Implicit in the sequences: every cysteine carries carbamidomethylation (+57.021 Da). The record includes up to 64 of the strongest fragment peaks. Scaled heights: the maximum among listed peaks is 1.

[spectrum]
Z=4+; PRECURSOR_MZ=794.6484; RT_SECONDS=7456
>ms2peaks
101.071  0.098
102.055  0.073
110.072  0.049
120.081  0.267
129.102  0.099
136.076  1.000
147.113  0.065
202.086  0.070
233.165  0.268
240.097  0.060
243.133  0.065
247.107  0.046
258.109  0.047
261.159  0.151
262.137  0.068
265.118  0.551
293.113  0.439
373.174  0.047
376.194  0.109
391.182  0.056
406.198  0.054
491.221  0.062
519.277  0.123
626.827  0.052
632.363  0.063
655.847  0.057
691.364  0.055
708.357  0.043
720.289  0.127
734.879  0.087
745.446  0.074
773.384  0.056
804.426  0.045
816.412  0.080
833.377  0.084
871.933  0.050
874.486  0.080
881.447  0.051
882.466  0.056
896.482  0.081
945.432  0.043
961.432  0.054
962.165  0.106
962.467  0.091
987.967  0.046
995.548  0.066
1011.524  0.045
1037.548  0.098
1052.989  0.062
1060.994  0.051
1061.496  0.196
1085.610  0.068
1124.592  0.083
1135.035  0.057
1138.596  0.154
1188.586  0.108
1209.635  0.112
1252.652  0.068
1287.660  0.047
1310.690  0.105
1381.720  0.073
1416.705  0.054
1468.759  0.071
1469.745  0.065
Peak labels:
147.113  y1 +K
262.137  y2 +D
391.182  y3 +E
519.277  y4 +K
632.363  y5 +L
745.446  y6 +L
874.486  y7 +E
1037.548  y8 +Y
1138.596  y9 +T
1209.635  y10 +A
1310.690  y11 +T
655.847  y11^2
1381.720  y12 +A
691.364  y12^2
1468.759  y13 +S
734.879  y13^2
816.412  y14^2 +Y
293.113  b2 +YE
406.198  b3 +L
804.426  b6 +ELR
1188.586  b10
1287.660  b11 +V
1416.705  b12 +E
129.102  y1-H2O
373.174  y3-H2O
871.933  y15-NH3^2
1061.496  b19-NH3^2
265.118  a2
240.097  int. EQ-H2O
243.133  int. EL
258.109  int. EQ
101.071  imm Q
102.055  imm E
136.076  imm Y
Proposed peptides: {"YELELRPTGEVEQYSATATYELLKEDK": "99%"}
Modifications: none | Molecular formula: C141H219N33O50 | Mass error: +1.1 ppm | Share of listed intensity explained: 64% | Protein match: Apolipoprotein B-100 (Apob, E9Q414) | Species: Mus musculus | Precursor neutral mass: 3174.564 Da
Further peaks fit a co-eluting peptide: IFFSDIHFGNIQQINDDGSGR, charge 3, m/z 794.05; its peaks: b2 261.159, y4 376.194, y5 491.221, y7 720.289, y8 833.377, y9 961.432

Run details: The origin of the sample is Mus musculus. Proteins were subjected to digestion with trypsin.